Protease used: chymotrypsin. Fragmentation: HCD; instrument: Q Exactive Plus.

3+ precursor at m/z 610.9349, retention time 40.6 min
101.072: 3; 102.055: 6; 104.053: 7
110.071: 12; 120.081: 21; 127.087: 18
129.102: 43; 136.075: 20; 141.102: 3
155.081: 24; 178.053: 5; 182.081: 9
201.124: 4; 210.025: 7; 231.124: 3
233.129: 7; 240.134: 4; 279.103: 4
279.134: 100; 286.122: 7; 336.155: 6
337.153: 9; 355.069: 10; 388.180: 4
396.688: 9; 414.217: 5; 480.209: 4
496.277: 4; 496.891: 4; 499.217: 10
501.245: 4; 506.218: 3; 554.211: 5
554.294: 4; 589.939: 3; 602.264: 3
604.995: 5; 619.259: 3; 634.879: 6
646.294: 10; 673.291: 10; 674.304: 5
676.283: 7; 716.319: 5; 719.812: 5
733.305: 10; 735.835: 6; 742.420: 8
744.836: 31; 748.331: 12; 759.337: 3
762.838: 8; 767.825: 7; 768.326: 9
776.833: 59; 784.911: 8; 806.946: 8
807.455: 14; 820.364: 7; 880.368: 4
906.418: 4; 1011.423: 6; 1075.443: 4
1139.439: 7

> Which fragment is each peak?
104.05 -> M immonium, 120.08 -> F immonium, 127.09 -> a(2), 136.08 -> Y immonium, 155.08 -> b(2), 182.08 -> y(1), 279.13 -> y(2), 286.12 -> b(3), 336.16 -> y(3), 337.15 -> b(7)++, 388.18 -> KSGN(deam) internal, 414.22 -> b(4), 501.25 -> b(5), 506.22 -> y(10)++, 646.29 -> b(13)++, 673.29 -> b(7), 719.81 -> b(14)++, 767.83 -> b(16)-H2O++, 768.33 -> b(16)-NH3++, 776.83 -> b(16)++, 820.36 -> b(8), 880.37 -> y(8)-NH3, 1011.42 -> y(10)

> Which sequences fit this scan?
GPMKSGN(deam)FGGSRNM(ox)GGPY [strong]

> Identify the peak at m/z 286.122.
Ion: b(3). m/z: 286.122. Corresponds to the first 3 residues (GPM), charge 1+.

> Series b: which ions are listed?
b2, b3, b4, b5, b7, b8, b13, b14 and b16.